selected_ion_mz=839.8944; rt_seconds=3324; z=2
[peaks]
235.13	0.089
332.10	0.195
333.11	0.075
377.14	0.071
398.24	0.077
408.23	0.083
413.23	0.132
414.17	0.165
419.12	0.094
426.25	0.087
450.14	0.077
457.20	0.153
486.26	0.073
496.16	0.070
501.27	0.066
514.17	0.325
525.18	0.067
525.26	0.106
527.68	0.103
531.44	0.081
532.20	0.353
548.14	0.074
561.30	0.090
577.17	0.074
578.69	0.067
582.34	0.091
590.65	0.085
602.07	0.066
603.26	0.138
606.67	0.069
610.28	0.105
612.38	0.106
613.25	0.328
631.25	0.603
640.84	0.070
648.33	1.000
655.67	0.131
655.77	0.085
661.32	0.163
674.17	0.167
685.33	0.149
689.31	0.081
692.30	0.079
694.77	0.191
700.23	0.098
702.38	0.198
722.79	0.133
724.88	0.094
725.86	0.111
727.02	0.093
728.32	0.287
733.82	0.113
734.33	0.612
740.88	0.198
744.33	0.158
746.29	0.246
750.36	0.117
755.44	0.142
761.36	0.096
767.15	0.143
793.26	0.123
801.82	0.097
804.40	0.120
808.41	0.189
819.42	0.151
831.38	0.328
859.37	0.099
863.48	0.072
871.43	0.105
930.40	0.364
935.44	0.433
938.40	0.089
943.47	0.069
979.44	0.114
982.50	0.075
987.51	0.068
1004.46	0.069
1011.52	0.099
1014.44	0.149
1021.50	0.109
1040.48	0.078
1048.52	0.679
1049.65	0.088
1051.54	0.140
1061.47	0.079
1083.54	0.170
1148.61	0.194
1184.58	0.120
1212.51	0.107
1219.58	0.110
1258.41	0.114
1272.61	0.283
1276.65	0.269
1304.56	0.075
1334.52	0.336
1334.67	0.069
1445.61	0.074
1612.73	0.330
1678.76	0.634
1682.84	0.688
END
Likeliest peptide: SEDAEVLDATPSGIM[Oxidation]K
Confidence: secure, 99%
Other candidates: none
Modifications: oxidation on M15 | Calculated monoisotopic mass: 1677.7767 Da | Precursor error: -1.5 ppm | Bonds covered: 8 of 15 | Protein: WD repeat-containing protein 44 (WDR44, Q5JSH3) | Location: 871-886 | Organism: Homo sapiens | Neutral mass: 1677.774 Da | Order not fixed by the main ion series: S1-D3, P11-K16
Ion assignments:
| m/z | ion |
|---|---|
| 648.33 | y6+ |
| 1048.52 | y10+ |
| 631.25 | b6+ |
| 935.44 | y9+ |
| 930.40 | b9+ |
| 532.20 | b5+ |
| 613.25 | b6-H2O+ |
| 831.38 | precursor-NH3++ |
| 514.17 | b5-H2O+ |
| 1276.65 | y12+ |
| 332.10 | b3+ |
| 744.33 | b7+ |
| 413.23 | internal AEVL |
| 859.37 | b8+ |

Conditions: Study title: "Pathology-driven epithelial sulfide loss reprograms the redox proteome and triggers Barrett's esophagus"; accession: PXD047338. Taxonomy: Homo sapiens. Sample details: material: esophageal biopsy. Cleavage enzyme: trypsin. Instrument = timsTOF Pro 2.